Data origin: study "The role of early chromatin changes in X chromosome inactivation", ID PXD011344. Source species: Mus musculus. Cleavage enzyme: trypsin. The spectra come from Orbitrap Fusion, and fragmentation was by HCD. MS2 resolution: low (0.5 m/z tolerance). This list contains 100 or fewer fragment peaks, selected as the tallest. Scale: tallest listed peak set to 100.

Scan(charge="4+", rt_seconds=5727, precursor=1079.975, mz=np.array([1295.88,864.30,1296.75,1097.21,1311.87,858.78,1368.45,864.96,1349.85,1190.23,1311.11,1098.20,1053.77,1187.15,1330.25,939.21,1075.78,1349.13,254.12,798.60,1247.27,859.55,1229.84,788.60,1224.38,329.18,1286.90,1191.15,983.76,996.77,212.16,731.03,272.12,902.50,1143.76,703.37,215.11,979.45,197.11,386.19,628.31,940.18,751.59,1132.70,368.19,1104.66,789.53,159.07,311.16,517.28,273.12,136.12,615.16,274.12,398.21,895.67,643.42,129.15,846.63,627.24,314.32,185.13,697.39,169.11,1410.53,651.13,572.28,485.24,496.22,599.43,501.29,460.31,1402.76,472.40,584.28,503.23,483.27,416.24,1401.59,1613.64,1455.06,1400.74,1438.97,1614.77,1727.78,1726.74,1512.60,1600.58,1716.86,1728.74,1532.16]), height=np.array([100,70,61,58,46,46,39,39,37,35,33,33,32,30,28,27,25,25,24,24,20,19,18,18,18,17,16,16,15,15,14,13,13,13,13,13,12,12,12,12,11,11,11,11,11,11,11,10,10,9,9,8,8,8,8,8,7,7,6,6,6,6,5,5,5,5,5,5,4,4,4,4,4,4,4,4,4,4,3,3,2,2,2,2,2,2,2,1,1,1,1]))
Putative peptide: (+43.01)-ATGGGPFEEVMHDQDLPNWSNDSVDDRLNNMEWGGQQK
Confidence: tentative, 55%
Other candidates: none found
Peaks accounted for:
| m/z | ion |
|---|---|
| 129.15 | y1-H2O |
| 159.07 | imm W |
| 386.19 | y3-NH3 |
| 460.31 | y4 |
| 517.28 | y5 |
| 703.37 | y6 |
| 731.03 | y12++ |
| 788.60 | y13++ |
| 864.30 | y22+++ or b16++ |
| 895.67 | y15++ |
| 939.21 | y16++ |
| 996.77 | y17++ |
| 1075.78 | precursor-H2O++++ |
| 1097.21 | y19++ |
| 1143.76 | y29+++ |
| 1190.23 | y20++ |
| 1229.84 | y31+++ |
| 1247.27 | y21++ |
| 1295.88 | y22++ |
| 1311.11 | y33+++ |
| 1330.25 | y34+++ |
| 1349.13 | y35+++ |
| 1400.74 | y24-H2O++ |